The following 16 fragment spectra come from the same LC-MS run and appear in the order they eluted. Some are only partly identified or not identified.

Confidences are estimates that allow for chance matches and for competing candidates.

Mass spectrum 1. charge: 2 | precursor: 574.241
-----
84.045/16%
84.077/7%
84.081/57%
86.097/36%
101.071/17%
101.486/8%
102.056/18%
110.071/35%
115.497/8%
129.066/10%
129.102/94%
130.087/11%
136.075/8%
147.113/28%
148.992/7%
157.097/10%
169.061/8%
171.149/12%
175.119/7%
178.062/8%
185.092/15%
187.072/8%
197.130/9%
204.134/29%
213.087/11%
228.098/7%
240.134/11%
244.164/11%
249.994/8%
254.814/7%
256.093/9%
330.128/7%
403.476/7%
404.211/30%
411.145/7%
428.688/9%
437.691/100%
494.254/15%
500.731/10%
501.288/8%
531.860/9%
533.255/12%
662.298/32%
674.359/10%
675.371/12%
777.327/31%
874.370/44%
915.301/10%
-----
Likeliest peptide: EGSPDEEAE[Carbamidomethyl]K
Assignment confidence: 70%
Also possible: something else [30%]
Observed mass: 1146.467 Da
Peak identities: 84.045: Imm-E-H2O; 84.081: Imm-K-NH3; 102.056: a1; 129.102: y1-H2O; 130.087: y1-NH3; 147.113: y1; 169.061: b2-H2O; 187.072: b2; 256.093: b3-H2O; 330.128: int. EEA; 404.211: y3; 428.688: y7-H2O^2; 437.691: y7^2; 533.255: y4; 662.298: y5; 777.327: y6; 874.370: y7

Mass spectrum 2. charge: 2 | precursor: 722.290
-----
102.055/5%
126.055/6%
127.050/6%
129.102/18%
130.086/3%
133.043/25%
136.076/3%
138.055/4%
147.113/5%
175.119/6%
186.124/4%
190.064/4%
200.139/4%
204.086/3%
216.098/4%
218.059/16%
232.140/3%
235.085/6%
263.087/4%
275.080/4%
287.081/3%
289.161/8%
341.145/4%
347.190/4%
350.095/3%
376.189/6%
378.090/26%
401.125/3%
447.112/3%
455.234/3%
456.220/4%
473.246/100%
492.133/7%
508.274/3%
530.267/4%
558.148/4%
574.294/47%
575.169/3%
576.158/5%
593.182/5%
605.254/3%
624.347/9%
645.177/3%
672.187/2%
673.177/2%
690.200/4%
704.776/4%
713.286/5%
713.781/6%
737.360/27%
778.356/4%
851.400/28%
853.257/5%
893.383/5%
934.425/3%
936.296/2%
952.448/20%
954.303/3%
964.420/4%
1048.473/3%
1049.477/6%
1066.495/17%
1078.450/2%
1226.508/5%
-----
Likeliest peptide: C[Carbamidomethyl]GC[Carbamidomethyl]NTNYTPSGGR
Assignment confidence: 99%
Observed mass: 1442.565 Da; Order taken from the database: C1-G2
Peak identities: 133.043: a1; 136.076: Imm-Y; 175.119: y1; 190.064: a2; 216.098: int. NT; 218.059: b2; 232.140: y2; 275.080: int. C[Carbamidomethyl]N; 289.161: y3; 350.095: a3; 376.189: y4; 378.090: b3; 455.234: y5-H2O; 456.220: y5-NH3; 473.246: y5; 492.133: b4; 574.294: y6; 575.169: b5-H2O; 576.158: b5-NH3; 593.182: b5; 605.254: y11-NH3^2; 690.200: b6-NH3; 713.286: prec-H2O^2; 713.781: prec-NH3^2; 737.360: y7; 851.400: y8; 853.257: b7-NH3; 952.448: y9; 954.303: b8-NH3; 1048.473: y10-H2O; 1066.495: y10

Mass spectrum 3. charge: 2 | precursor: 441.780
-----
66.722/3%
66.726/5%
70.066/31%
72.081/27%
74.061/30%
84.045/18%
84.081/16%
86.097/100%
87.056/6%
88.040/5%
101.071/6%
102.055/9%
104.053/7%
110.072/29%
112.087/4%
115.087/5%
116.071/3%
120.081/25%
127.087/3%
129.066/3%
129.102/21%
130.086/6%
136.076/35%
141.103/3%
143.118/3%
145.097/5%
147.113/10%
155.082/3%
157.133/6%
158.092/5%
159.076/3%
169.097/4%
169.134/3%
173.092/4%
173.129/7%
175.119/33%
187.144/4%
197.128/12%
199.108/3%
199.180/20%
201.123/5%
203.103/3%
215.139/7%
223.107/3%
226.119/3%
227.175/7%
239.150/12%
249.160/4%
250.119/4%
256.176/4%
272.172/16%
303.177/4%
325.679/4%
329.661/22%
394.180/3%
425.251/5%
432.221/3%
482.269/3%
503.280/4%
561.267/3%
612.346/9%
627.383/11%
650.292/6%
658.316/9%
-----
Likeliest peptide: no peptide assigned
Observed mass: 881.545 Da

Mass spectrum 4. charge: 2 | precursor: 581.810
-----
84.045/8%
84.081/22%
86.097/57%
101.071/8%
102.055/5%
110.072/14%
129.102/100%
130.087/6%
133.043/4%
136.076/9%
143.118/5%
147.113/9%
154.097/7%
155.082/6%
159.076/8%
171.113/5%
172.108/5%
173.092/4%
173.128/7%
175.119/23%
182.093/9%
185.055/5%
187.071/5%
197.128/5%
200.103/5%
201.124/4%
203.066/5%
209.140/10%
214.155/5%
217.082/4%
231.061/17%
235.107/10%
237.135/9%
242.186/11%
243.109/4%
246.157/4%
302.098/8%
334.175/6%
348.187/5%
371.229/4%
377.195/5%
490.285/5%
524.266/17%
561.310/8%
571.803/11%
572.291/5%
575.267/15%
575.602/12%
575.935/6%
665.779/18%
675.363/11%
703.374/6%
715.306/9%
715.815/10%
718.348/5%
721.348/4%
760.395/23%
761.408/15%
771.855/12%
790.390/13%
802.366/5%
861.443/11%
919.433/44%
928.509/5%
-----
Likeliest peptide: LKEDNAIMAR isolated at M+2
Assignment confidence: 99%
Observed mass: 1161.605 Da (M+2 peak); Order taken from the database: none
Peak identities: 84.045: Imm-E-H2O; 84.081: Imm-K-NH3; 86.097: Imm-L/I; 102.055: Imm-E; 175.119: y1; 242.186: b2; 246.157: y2; 371.229: b3; 377.195: y3; 490.285: y4; 524.266: y9^2; 561.310: y5; 571.803: prec-H2O^2; 572.291: prec-NH3^2; 675.363: y6; 790.390: y7; 919.433: y8

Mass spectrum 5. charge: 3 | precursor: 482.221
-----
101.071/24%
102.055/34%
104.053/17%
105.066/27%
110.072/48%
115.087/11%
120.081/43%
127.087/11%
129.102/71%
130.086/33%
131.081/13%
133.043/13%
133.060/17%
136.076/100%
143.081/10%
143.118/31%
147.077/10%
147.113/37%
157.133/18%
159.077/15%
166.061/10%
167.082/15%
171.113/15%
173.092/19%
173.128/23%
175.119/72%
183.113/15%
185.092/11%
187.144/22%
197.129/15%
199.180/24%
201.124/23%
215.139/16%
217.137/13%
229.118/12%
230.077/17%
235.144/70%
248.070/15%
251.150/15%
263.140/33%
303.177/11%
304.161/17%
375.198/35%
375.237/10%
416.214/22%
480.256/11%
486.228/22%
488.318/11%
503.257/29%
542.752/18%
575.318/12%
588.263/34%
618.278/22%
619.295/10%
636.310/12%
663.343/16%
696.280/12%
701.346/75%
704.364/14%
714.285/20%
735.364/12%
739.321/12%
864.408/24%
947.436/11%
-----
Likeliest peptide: SC[Carbamidomethyl]IHSELDQAER
Assignment confidence: 99%
Observed mass: 1443.641 Da; Order taken from the database: S1-C2, S5-E6
Peak identities: 101.071: Imm-Q; 102.055: Imm-E; 110.072: Imm-H; 133.043: Imm-C(cam); 175.119: y1; 248.070: b2; 304.161: y2; 375.198: y3; 486.228: y4-NH3; 503.257: y4; 542.752: y9^2; 618.278: y5; 696.280: b6-H2O; 714.285: b6; 947.436: y8

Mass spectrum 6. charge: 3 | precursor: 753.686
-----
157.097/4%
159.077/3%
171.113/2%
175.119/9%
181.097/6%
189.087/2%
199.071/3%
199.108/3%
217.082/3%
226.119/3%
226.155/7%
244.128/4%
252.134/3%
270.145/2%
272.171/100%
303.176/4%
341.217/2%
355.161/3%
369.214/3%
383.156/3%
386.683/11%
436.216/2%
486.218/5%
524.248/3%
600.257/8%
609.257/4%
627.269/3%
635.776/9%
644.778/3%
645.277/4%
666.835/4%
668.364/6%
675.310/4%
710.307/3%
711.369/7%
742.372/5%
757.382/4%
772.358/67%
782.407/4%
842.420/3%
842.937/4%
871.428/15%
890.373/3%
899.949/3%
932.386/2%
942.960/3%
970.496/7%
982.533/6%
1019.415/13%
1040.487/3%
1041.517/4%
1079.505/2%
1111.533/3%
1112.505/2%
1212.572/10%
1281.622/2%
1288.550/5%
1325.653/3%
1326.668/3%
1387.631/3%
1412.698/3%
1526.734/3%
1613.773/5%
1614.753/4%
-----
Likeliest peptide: SADTKEEEEPTAVVPNEEQR isolated at M+1
Assignment confidence: 99%
Observed mass: 2258.036 Da (M+1 peak); Order taken from the database: S1-A2, D3-E8, P10-T11, N16-E18
Peak identities: 159.077: b2; 171.113: int. AV; 175.119: y1; 181.097: int. PT-H2O; 189.087: int. DT-CO; 199.071: int. DT-H2O; 199.108: int. PT; 217.082: int. DT; 252.134: int. PTA-H2O; 270.145: int. PTA; 303.176: y2; 369.214: int. PTAV; 386.683: y6^2; 436.216: y7^2; 486.218: b5-NH3; 600.257: b11-H2O^2; 609.257: b11^2; 635.776: b12-H2O^2; 644.778: b12^2; 645.277: b12^2 isotope; 675.310: y5; 772.358: y6; 871.428: y7; 890.373: b8; 970.496: y8; 1019.415: b9; 1288.550: b12; 1387.631: b13

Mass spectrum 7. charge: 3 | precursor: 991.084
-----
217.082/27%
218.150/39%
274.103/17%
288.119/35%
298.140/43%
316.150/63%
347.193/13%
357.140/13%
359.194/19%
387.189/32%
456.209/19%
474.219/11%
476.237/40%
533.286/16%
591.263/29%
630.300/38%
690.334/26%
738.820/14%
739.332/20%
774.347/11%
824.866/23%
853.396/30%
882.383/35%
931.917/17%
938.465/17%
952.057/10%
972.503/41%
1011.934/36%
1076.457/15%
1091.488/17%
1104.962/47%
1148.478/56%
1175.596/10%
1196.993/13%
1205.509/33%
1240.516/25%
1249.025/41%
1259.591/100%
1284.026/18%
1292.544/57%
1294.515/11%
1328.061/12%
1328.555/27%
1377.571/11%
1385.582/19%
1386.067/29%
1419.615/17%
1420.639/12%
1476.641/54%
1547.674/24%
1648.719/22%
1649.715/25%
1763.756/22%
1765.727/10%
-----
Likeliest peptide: VTDASSNSGEC[Carbamidomethyl]VDTAGC[Carbamidomethyl]PATHYVDEEAK isolated at M+1
Assignment confidence: 99%
Observed mass: 2970.230 Da (M+1 peak); Order taken from the database: V1-T2, P18-A19, T20-H21, A27-K28
Peak identities: 217.082: int. TD; 218.150: y2; 274.103: int. DAS; 288.119: int. TDA; 298.140: b3-H2O; 316.150: b3; 347.193: y3; 359.194: a4; 387.189: b4; 456.209: b5-H2O; 474.219: b5; 476.237: y4; 591.263: y5; 630.300: y11^2; 690.334: y6; 738.820: y13^2; 774.347: y14^2; 824.866: y15^2; 853.396: y7; 882.383: y16^2; 931.917: y17^2; 1011.934: y18^2; 1076.457: y19^2; 1091.488: y9; 1104.962: y20^2; 1148.478: y21^2; 1196.993: y22-NH3^2; 1205.509: y22^2; 1240.516: y23-NH3^2; 1249.025: y23^2; 1259.591: y11; 1284.026: y24-NH3^2; 1292.544: y24^2; 1328.061: y25^2; 1328.555: y25^2 isotope; 1385.582: y26^2; 1419.615: y12; 1476.641: y13; 1547.674: y14; 1648.719: y15; 1649.715: y15 isotope; 1763.756: y16

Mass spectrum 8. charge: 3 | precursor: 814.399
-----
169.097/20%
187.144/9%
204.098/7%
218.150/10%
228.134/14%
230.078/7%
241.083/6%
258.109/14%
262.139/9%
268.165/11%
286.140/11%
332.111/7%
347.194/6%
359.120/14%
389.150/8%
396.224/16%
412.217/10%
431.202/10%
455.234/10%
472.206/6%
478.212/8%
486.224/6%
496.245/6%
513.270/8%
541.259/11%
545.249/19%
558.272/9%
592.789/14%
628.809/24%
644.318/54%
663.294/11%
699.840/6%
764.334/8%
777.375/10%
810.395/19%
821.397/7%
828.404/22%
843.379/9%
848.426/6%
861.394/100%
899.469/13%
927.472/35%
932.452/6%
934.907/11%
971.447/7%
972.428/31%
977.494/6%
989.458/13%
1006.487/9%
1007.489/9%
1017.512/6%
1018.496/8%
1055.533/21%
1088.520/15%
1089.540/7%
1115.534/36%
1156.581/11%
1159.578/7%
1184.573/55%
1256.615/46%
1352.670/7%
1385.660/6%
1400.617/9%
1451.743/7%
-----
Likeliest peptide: RLC[Carbamidomethyl]DVPSVQEPAVQPTGQTDDK isolated at M+1
Assignment confidence: 99%
Observed mass: 2440.175 Da (M+1 peak); Order taken from the database: R1-D4, P6-S7, P11-A12, G17-Q18, T19-D20, D21-K22
Peak identities: 169.097: int. PA; 228.134: int. VQ; 258.109: int. QE; 262.139: y2; 268.165: int. PAV; 332.111: int. TDD; 389.150: int. LC[Carbamidomethyl]D; 396.224: int. PAVQ; 412.217: b3-H2O; 431.202: y8^2; 455.234: b8-H2O^2; 478.212: y4; 486.224: y9-H2O^2; 541.259: int. PSVQE; 545.249: b4; 592.789: b10^2; 628.809: y12^2; 644.318: b5; 663.294: y6; 764.334: y7; 810.395: b7-H2O; 828.404: b7; 843.379: y8-H2O; 861.394: y8; 927.472: b8; 971.447: y9-H2O; 972.428: y9-NH3; 989.458: y9; 1055.533: b9; 1088.520: y10; 1156.581: a10; 1184.573: b10; 1256.615: y12; 1352.670: b12; 1385.660: y13; 1451.743: b13

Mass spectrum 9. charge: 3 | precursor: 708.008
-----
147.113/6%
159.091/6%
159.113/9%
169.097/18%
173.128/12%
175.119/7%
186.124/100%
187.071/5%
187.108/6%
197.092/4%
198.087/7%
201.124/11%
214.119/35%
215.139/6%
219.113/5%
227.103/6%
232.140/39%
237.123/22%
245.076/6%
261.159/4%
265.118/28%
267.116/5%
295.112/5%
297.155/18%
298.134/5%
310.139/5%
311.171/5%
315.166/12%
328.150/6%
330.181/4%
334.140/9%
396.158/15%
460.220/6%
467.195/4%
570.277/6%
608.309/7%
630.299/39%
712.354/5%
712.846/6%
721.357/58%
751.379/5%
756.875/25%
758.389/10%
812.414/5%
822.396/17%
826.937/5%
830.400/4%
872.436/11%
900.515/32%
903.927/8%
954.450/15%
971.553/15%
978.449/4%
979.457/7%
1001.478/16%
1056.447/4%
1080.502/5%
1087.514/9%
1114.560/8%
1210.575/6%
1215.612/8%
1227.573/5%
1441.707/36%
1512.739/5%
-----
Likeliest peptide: NVTYMAPETIENKPWDGR isolated at M+1
Assignment confidence: 99%
Observed mass: 2121.002 Da (M+1 peak); Order taken from the database: N1-V2, P7-E8, P14-D16
Peak identities: 159.091: Imm-W; 169.097: int. AP; 173.128: int. VT-CO; 175.119: y1; 186.124: a2; 197.092: b2-NH3; 201.124: int. VT; 214.119: b2; 215.139: int. TI; 227.103: int. PE; 232.140: y2; 237.123: int. TY-CO; 265.118: int. TY; 267.116: int. YM-CO; 295.112: int. YM; 297.155: b3-H2O; 310.139: int. PET-H2O; 315.166: b3; 328.150: int. PET; 396.158: int. TYM; 460.220: b4-H2O; 467.195: int. TYMA; 570.277: int. PETIE; 608.309: y10^2; 630.299: y5; 712.354: y12-H2O^2; 712.846: y12-NH3^2; 721.357: y12^2; 756.875: y13^2; 758.389: y6; 822.396: y14^2; 872.436: y7; 903.927: y15^2; 954.450: y16^2; 1001.478: y8; 1114.560: y9; 1215.612: y10; 1441.707: y12; 1512.739: y13

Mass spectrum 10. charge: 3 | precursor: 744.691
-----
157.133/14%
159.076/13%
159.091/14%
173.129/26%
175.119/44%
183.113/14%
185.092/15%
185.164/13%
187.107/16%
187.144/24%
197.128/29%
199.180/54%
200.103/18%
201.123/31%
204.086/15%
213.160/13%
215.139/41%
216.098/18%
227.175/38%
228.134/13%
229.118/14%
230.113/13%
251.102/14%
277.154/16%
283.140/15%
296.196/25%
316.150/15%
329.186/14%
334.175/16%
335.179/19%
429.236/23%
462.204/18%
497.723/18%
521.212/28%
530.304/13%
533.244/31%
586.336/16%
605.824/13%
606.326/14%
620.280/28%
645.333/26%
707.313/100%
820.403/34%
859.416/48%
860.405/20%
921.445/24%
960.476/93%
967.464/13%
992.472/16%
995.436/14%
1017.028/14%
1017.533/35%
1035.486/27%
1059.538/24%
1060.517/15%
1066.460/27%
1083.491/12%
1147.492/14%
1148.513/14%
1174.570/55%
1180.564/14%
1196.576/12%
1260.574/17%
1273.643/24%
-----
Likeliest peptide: QTSC[Carbamidomethyl]IVHDAALNTLSVAC[Carbamidomethyl]DR isolated at M+1
Assignment confidence: 90%
Observed mass: 2231.051 Da (M+1 peak); Order taken from the database: Q1-T2, S3-A10, A17-D19
Peak identities: 175.119: y1; 230.113: b2; 462.204: b8-H2O^2; 497.723: b9-H2O^2; 521.212: y4; 533.244: b10-H2O^2; 620.280: y5; 707.313: y6; 820.403: y7; 921.445: y8; 992.472: y18-H2O^2; 1035.486: y9; 1066.460: b10-NH3; 1083.491: b10; 1196.576: b11

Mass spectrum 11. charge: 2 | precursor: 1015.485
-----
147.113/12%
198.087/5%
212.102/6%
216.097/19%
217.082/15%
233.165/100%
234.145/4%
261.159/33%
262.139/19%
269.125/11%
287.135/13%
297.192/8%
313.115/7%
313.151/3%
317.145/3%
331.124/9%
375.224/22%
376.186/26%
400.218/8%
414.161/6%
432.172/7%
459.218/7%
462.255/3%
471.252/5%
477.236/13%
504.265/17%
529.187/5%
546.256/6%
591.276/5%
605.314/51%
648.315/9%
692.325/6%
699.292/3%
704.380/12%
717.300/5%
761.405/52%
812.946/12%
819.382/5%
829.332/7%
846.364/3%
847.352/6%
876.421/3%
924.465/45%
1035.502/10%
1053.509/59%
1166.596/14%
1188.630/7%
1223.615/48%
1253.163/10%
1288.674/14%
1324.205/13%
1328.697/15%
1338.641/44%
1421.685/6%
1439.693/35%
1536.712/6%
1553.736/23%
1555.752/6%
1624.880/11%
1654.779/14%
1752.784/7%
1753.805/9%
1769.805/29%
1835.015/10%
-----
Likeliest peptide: FIDTNTN[Deamidated]GIEYGVTELDK
Assignment confidence: 99%
Observed mass: 2028.955 Da; Order taken from the database: F1-I2
Peak identities: 147.113: y1; 198.087: int. TN-H2O; 216.097: int. TN; 217.082: int. DT; 233.165: a2; 261.159: b2; 262.139: y2; 313.115: int. DTN-H2O; 317.145: int. TNT; 331.124: int. DTN; 375.224: y3; 376.186: b3; 432.172: int. DTNT; 477.236: b4; 504.265: y4; 591.276: b5; 605.314: y5; 692.325: b6; 704.380: y6; 761.405: y7; 819.382: y15-NH3^2; 846.364: b8-H2O; 847.352: b8-NH3; 924.465: y8; 1035.502: y9-H2O; 1053.509: y9; 1166.596: y10; 1223.615: y11; 1338.641: y12; 1421.685: y13-H2O; 1439.693: y13; 1536.712: y14-NH3; 1553.736: y14; 1654.779: y15; 1752.784: y16-NH3; 1769.805: y16

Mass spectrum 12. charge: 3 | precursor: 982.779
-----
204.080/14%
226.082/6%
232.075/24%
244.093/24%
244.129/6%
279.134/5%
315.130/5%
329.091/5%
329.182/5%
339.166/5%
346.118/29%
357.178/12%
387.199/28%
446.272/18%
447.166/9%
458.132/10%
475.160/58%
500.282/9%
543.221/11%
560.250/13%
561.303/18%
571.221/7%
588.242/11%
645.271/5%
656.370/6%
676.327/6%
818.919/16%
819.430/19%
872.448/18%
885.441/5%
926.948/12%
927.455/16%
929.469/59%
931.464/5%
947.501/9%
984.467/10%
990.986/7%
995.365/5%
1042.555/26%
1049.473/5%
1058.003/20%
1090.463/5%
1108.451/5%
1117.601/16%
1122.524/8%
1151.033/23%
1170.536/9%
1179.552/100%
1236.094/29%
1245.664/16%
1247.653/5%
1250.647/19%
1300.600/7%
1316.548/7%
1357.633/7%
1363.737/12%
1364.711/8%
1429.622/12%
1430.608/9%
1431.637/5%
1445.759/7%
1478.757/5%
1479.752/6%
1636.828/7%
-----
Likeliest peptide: C[Carbamidomethyl]ANEIGGEFDTDSADIAHLGPVDDLSAR isolated at M+1
Assignment confidence: 99%
Observed mass: 2945.315 Da (M+1 peak); Order taken from the database: C1-A2, T11-D12, S13-A14, A17-H18, P21-V22, L25-R28
Peak identities: 204.080: a2; 226.082: int. NE-H2O; 232.075: b2; 244.093: int. NE; 315.130: int. ANE; 329.091: b3-NH3; 339.166: int. NEI-H2O; 346.118: b3; 357.178: int. NEI; 446.272: y4; 447.166: a4; 458.132: b4-NH3; 475.160: b4; 560.250: a5; 561.303: y5; 571.221: b5-NH3; 588.242: b5; 645.271: b6; 676.327: y6; 818.919: y16^2; 872.448: y8; 926.948: y18^2; 927.455: y18^2 isotope; 929.469: y9; 984.467: y19^2; 1042.555: y10; 1058.003: y20^2; 1122.524: y21^2; 1151.033: y22^2; 1170.536: y23-H2O^2; 1179.552: y23^2; 1236.094: y24^2; 1250.647: y12; 1300.600: y25^2; 1357.633: y26^2; 1363.737: y13; 1478.757: y14; 1479.752: y14 isotope; 1636.828: y16

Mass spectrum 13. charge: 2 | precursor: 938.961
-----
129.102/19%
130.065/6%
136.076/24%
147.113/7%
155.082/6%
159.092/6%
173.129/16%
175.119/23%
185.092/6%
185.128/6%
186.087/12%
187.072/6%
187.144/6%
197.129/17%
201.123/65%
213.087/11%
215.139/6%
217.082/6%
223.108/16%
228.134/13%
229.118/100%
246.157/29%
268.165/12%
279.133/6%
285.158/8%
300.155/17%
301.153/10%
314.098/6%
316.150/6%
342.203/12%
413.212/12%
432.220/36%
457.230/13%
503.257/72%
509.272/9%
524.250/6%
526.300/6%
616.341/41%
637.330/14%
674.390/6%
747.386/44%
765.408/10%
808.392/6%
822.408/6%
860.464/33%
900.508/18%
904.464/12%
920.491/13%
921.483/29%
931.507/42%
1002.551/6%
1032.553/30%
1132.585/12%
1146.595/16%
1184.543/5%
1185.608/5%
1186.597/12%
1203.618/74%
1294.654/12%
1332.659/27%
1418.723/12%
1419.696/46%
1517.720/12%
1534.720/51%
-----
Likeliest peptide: DLIDSEGNTALMIAGEAR isolated at M+1
Assignment confidence: 99%
Observed mass: 1875.907 Da (M+1 peak); Order taken from the database: D1-L2, G15-E16
Peak identities: 175.119: y1; 185.128: int. AL; 187.072: int. EG; 201.123: a2; 217.082: int. SE; 229.118: b2; 246.157: y2; 316.150: int. IDS; 342.203: b3; 432.220: y4; 457.230: b4; 503.257: y5; 616.341: y6; 747.386: y7; 860.464: y8; 931.507: y9; 1032.553: y10; 1146.595: y11; 1185.608: y12-H2O; 1186.597: y12-NH3; 1203.618: y12; 1332.659: y13; 1419.696: y14; 1534.720: y15

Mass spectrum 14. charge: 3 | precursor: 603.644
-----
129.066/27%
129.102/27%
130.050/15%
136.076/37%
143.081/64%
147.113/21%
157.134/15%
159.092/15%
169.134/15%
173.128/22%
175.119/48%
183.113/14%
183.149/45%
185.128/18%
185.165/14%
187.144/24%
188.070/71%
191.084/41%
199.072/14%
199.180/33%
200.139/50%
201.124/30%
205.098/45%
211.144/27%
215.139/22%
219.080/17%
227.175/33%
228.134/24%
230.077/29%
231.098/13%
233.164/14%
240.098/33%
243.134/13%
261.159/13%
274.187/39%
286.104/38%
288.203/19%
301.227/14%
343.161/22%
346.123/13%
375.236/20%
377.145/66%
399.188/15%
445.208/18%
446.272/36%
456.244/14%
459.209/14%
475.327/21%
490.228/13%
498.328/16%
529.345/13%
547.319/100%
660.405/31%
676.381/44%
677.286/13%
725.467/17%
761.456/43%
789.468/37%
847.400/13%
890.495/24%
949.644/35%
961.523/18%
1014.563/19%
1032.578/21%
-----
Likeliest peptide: SMDTELVAAETLTATVR isolated at M+1
Assignment confidence: 99%
Observed mass: 1807.910 Da (M+1 peak); Order taken from the database: S1-M2, D3-L6
Peak identities: 175.119: y1; 191.084: a2; 219.080: b2; 274.187: y2; 346.123: int. DTE; 375.236: y3; 446.272: y4; 459.209: int. DTEL; 547.319: y5; 660.405: y6; 677.286: b6; 761.456: y7; 890.495: y8; 961.523: y9; 1014.563: y10-H2O; 1032.578: y10

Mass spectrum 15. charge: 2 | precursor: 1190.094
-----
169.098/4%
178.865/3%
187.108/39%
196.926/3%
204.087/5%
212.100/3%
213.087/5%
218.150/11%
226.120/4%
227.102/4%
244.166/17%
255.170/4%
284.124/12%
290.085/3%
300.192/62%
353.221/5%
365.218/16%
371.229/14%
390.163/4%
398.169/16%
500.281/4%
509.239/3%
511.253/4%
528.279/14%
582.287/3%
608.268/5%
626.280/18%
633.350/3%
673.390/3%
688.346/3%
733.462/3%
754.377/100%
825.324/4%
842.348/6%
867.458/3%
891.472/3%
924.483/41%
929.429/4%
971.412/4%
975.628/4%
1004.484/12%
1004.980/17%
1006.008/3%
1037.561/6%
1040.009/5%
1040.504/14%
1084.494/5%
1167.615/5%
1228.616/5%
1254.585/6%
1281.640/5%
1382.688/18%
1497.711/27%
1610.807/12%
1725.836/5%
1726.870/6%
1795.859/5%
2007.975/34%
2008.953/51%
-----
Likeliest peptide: SVIAPDANLDTDEIGLPEYFAK isolated at M+1
Assignment confidence: 98%
Observed mass: 2378.173 Da (M+1 peak); Order taken from the database: S1-V2, P5-D6, A7-N8, D12-E13, P17-E18, A21-K22
Peak identities: 169.098: b2-H2O; 187.108: b2; 213.087: int. PD; 218.150: y2; 227.102: int. PE; 284.124: int. APD; 300.192: b3; 353.221: b4-H2O; 365.218: y3; 371.229: b4; 390.163: int. PEY; 398.169: int. PDAN; 511.253: y4-NH3; 528.279: y4; 608.268: int. PEYFA; 626.280: int. PDANLD; 754.377: y6; 867.458: y7; 924.483: y8; 1004.484: y18^2; 1004.980: y18^2 isotope; 1037.561: y9; 1040.009: y19^2; 1040.504: y19^2 isotope; 1281.640: y11; 1382.688: y12; 1497.711: y13; 1610.807: y14; 1795.859: y16; 2007.975: y18

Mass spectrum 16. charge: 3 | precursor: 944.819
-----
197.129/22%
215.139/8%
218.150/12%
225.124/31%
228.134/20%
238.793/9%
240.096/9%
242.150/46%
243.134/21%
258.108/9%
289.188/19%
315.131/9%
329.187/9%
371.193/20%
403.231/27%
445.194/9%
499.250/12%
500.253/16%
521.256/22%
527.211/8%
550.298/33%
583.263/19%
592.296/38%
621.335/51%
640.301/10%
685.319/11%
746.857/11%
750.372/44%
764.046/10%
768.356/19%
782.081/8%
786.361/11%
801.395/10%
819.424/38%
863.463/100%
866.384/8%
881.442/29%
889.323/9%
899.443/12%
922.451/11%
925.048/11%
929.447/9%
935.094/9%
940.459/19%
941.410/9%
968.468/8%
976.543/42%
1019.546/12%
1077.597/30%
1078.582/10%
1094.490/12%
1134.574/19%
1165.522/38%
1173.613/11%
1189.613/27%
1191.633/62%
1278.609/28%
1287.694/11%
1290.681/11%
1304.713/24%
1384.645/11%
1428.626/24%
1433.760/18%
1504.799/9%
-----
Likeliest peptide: IQEQDATISNLNAELNTILEAFNAAK isolated at M+1
Assignment confidence: 99%
Observed mass: 2831.435 Da (M+1 peak); Order taken from the database: I1-Q2, D5-A6, S9-N12, A25-K26
Peak identities: 197.129: int. TI-H2O; 215.139: int. TI; 218.150: y2; 225.124: b2-NH3; 228.134: int. NL; 240.096: int. QE-H2O; 242.150: b2; 243.134: int. EL; 258.108: int. QE; 289.188: y3; 315.131: int. QDA; 371.193: b3; 403.231: y4; 499.250: b4; 500.253: b4 isotope; 550.298: y5; 621.335: y6; 685.319: b6; 750.372: y7; 768.356: b7-H2O; 786.361: b7; 863.463: y8; 881.442: b8-H2O; 899.443: b8; 968.468: b9-H2O; 976.543: y9; 1077.597: y10; 1173.613: y11-H2O; 1191.633: y11; 1287.694: y12-NH3; 1304.713: y12; 1433.760: y13; 1504.799: y14

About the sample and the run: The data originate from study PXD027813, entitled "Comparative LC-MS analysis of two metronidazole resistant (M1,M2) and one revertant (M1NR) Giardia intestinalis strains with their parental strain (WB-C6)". Derived from Giardia lamblia ATCC 50803. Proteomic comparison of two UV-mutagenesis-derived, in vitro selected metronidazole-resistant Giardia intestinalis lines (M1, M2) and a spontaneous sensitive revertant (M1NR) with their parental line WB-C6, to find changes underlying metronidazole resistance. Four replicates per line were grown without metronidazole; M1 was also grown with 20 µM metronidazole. Trophozoites grown to 80% confluence in TYI-S-33, PBS-washed pellets lysed in octyl glucopyranoside/6 M urea, reduced, alkylated, on-filter trypsin digest; label-free 150 min C18 reversed-phase gradient on Q Exactive Plus Orbitrap. Sample details: material: trophozoite cells; medium: TYI-S-33; strain: WB-C6; genotype: parental, metronidazole sensitive. Proteolytic enzyme: trypsin. MS/MS on Q Exactive Plus, fragmentation by HCD.